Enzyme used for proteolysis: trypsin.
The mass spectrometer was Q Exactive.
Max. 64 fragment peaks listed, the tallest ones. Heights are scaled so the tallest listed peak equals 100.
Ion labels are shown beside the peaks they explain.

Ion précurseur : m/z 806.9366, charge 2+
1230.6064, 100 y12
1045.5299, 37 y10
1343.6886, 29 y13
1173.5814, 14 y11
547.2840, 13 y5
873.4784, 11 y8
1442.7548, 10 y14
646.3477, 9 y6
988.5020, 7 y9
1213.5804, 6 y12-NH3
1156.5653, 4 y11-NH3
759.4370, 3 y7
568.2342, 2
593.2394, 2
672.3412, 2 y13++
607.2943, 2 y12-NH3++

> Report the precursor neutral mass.
The neutral mass is 1611.859 Da, from (m/z − 1.00728) × 2.

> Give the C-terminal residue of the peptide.
The residue is arginine (R).

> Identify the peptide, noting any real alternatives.
AVVIGQGDNLVGEVSR
Assignment confidence: 99%

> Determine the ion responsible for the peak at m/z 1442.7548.
The peak at m/z 1442.7548 is the ion y14, which here means the last 14 residues (VIGQGDNLVGEVSR), charge 1+.

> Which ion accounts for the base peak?
m/z 1230.6064 is labelled y12, which refers to the last 12 residues (GQGDNLVGEVSR), charge 1+.

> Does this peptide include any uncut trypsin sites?
No missed sites.

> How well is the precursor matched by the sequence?
The error is +0.4 ppm relative to the theoretical m/z of 806.9363.